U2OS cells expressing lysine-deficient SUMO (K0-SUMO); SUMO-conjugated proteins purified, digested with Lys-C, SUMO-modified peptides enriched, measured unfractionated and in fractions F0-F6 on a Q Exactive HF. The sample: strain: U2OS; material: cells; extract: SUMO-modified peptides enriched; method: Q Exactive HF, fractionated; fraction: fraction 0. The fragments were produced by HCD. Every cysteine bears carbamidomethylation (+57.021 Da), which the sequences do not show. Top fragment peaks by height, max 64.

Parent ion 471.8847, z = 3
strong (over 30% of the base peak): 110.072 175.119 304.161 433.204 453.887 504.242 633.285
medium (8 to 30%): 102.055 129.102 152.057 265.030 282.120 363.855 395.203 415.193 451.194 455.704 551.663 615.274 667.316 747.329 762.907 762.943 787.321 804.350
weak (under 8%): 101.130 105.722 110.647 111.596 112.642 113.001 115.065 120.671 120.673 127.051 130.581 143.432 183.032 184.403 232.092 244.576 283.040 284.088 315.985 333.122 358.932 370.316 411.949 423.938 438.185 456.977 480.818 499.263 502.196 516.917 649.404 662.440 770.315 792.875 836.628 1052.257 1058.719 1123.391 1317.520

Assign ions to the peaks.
[(175.119, "y1"), (304.161, "y2"), (433.204, "y3"), (504.242, "y4"), (633.285, "y5"), (747.329, "y6"), (804.350, "y7"), (282.120, "b3"), (395.203, "b4"), (667.316, "b7"), (455.704, "b9++"), (415.193, "y3-H2O"), (615.274, "y5-H2O"), (787.321, "y7-NH3"), (127.051, "b2-H2O"), (102.055, "Imm-E"), (110.072, "Imm-H")]

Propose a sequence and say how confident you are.
GSHISQGNEAEER 0.99

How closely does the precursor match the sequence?
The mass error is +3.0 ppm, as the calculated m/z is 471.8833.

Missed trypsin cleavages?
No site was missed.

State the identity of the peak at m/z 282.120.
Ion b3 is the peak at m/z 282.120: the first 3 residues (GSH), charge 1+.

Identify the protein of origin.
BRCA1-A complex subunit RAP80 (UIMC1, Q96RL1), residues 167 to 179.